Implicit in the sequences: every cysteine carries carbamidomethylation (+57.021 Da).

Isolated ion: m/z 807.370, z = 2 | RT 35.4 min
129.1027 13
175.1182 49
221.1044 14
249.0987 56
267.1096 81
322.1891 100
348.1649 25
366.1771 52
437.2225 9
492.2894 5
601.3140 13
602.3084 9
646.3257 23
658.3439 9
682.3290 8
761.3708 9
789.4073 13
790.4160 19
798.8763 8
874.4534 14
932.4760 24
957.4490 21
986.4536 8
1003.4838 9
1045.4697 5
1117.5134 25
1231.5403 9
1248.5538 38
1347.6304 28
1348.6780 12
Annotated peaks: {"267.11": "b2", "249.10": "b2-H2O", "366.18": "b3", "175.12": "y1", "1248.55": "y10", "1347.63": "y11", "348.16": "b3-H2O", "1117.51": "y9", "646.33": "y5", "874.45": "y7", "1003.48": "y8", "1231.54": "y10-NH3", "986.45": "y8-NH3"}
Shortlist:
- EHVMNEIDNNKDR [confident, 99%]
Chemical formula: C64H104N22O25S
Matched intensity: 59%
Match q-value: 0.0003
From protein: Nucleobindin-2 (Nucb2, Q9JI85)
Residues whose order the peaks leave open: E1-H2, I7-D8, N9-D12

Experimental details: Taxon: Rattus norvegicus. Sample details: material: neonatal cardiomyocyte and sympathetic neuron co-culture cells; treatment: co-culture with sympathetic stellate neurons. Enzyme used for proteolysis: trypsin. Run on Q Exactive.